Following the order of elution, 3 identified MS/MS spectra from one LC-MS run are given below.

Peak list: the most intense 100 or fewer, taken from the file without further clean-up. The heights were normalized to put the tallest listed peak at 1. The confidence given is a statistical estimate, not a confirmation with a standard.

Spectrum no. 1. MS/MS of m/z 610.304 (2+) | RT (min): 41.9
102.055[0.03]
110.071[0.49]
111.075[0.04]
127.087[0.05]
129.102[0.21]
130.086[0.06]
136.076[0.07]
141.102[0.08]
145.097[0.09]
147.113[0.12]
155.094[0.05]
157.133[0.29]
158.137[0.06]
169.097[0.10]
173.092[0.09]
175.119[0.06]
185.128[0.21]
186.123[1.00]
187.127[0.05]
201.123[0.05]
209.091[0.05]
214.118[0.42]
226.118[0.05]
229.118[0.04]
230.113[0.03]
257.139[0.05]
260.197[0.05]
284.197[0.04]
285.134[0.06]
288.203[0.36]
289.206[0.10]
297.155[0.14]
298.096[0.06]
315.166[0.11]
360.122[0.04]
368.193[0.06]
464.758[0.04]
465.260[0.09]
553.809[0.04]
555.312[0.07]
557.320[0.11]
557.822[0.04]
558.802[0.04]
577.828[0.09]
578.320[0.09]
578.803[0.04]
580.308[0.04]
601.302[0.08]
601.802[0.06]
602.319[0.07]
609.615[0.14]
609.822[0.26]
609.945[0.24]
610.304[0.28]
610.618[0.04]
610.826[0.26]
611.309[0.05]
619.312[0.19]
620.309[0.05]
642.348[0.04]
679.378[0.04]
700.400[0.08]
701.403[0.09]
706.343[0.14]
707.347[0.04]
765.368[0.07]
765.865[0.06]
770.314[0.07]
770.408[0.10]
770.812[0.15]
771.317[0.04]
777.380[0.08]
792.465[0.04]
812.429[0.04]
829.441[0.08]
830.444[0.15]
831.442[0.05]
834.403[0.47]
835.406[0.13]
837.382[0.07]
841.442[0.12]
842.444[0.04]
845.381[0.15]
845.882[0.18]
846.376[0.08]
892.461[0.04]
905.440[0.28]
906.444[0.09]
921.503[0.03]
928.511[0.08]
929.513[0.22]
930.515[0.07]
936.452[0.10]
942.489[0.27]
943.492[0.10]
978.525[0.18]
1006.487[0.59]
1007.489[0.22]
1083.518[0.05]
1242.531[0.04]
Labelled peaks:
y1	147.113
y2	260.197
y5	619.312
y6	706.343
y7	777.380
y8	834.403
y9	905.440
y10	1006.487
b2	214.118
b3	315.166
b9	845.381
y1-H2O	129.102
y1-NH3	130.086
y5-CH4SO	555.312
y6-CH4SO	642.348
y8-CH4SO	770.408
y9-CH4SO	841.442
y10-CH4SO	942.489
b3-H2O	297.155
b4-H2O	368.193
a2	186.123
precursor^2+	610.304
internal TAG	230.113
internal PM(ox)D	360.122
a2 isotope	187.127
y5 isotope	620.309
y6 isotope	707.347
y8 isotope	835.406
y9-CH4SO isotope	842.444
y9 isotope	906.444
y10-CH4SO isotope	943.492
y10 isotope	1007.489
Hits:
1. NVTAGASPM(ox)DIK, 99%
Chemical formula: C50H86N14O19S
Calculated monoisotopic mass: 1218.5914 Da
Bonds covered: 9 of 11
Order not fixed by the main ion series: N1-V2, P8-M9
Further peaks fit a co-eluting peptide: NKGELVGNYVK [z=2] - y5 580.308, y6 679.378, y7 792.465, b8 812.429, y8 921.503, y9 978.525

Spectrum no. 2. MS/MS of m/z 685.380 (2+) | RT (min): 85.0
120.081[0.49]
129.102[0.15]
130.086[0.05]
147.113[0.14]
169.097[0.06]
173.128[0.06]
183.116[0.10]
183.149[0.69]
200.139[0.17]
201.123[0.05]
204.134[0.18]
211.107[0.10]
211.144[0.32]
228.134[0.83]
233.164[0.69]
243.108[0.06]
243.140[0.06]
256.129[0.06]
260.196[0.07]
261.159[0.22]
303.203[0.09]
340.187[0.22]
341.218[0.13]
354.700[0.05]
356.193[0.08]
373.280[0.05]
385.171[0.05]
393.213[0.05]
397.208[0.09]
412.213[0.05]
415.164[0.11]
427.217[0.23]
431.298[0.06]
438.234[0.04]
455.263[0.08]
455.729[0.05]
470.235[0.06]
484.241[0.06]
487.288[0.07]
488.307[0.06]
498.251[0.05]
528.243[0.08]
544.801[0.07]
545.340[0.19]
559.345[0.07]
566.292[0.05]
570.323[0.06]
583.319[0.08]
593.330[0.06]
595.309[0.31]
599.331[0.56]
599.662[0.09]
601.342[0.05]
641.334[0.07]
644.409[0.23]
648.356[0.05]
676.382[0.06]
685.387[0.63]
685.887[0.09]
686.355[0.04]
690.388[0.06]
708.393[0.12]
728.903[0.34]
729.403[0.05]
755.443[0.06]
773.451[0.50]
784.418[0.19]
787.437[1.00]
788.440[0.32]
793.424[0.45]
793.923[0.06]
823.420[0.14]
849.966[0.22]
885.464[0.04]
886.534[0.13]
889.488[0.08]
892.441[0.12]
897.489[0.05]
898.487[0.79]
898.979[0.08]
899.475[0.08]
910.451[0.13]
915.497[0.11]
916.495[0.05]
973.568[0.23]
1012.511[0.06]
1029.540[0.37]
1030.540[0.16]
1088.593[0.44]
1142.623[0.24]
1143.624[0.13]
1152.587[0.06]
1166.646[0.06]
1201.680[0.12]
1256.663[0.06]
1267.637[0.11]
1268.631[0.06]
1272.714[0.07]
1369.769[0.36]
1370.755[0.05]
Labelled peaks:
y1	147.113
y2	260.196
y3	373.280
y4	488.307
y5	559.345
y6	690.388
y7	787.437
y8	915.497
y9	1029.540
y10	1142.623
y11	1256.663
b2	228.134
b3	341.218
b4	455.263
b5	583.319
y1-H2O	129.102
y1-NH3	130.086
y8-H2O	897.489
y9-NH3	1012.511
b2-NH3	211.107
b4-NH3	438.234
b5-NH3	566.292
a2	200.139
internal LNQ	356.193
internal PMAD	415.164
internal NLNQ	470.235
internal PMADIL	641.334
y7 isotope	788.440
y8 isotope	916.495
y9 isotope	1030.540
y10 isotope	1143.624
Hits:
1. INLNQPMADILK, 99%
Chemical formula: C60H104N16O18S
Calculated monoisotopic mass: 1368.7435 Da
Bonds covered: 11 of 11
Order not fixed by the main ion series: none
Further peaks fit a co-eluting peptide: IFPIESPAIDSIEVNKVGK [z=3] - y2 204.134, b2 261.159, y3 303.203, y4 431.298, y5 545.340, y6 644.409, y7 773.451, b7 784.418, y8 886.534, y9 973.568, y10 1088.593, y11 1201.680, y12 1272.714, y13 1369.769

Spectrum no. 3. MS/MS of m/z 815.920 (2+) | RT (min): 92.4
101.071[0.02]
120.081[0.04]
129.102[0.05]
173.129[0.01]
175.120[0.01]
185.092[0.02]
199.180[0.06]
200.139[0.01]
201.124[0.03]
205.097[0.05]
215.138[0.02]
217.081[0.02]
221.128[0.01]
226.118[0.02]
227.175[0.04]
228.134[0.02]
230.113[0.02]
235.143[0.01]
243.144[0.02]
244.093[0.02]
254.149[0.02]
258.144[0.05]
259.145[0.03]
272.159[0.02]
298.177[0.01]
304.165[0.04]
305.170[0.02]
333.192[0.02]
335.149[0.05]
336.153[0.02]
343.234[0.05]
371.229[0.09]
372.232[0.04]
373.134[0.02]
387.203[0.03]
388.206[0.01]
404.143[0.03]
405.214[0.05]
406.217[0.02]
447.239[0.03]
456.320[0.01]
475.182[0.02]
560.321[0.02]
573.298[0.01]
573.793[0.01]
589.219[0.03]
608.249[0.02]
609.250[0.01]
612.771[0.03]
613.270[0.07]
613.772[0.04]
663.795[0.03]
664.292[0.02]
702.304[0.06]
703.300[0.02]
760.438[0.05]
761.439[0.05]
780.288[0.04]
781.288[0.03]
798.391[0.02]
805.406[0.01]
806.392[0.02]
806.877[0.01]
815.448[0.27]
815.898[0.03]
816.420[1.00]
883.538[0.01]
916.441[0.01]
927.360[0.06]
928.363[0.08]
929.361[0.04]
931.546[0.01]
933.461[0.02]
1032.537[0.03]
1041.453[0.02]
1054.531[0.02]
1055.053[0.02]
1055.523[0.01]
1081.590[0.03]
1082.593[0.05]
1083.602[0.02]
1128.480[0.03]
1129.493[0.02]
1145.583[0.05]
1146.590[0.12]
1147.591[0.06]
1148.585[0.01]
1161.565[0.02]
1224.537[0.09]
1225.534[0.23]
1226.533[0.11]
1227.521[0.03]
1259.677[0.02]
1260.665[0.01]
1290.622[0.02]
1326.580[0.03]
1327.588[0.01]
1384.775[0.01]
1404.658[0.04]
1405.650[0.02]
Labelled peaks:
y1	205.097
y2	333.192
y3	447.239
y4	560.321
y6	805.406
y7	933.461
y8	1032.537
y9	1161.565
y10	1290.622
y11	1404.658
b2	227.175
y7-NH3	916.441
a2	199.180
immonium Q	101.071
y11 isotope	1405.650
Hits:
1. ILNEEVQNMINKW, 90%
Chemical formula: C72H115N19O22S
Calculated monoisotopic mass: 1629.8185 Da
Bonds covered: 10 of 12
Order not fixed by the main ion series: N8-M9
Further peaks fit a co-eluting peptide: FGVTPSIFGDASDC(cam)R [z=2] - y1 175.120, b3 304.165, y2 335.149, b4 405.214, y5 608.249, y8 927.360, y11 1224.537

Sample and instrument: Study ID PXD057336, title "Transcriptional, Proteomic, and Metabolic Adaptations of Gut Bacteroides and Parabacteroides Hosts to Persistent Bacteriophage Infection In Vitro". Pellets and lyophilized supernatants were lysed in SDS/TEAB, reduced with DTT, alkylated with IAA and trypsin-digested on S-Trap columns. 1D nanoLC-MS/MS ran on a 75 cm C18 column with a 140 min gradient on an Orbitrap Exploris 480, top-15 DDA. The enzyme used for digestion was trypsin. Fragmentation was carried out by HCD, with Orbitrap Exploris 480 as the instrument.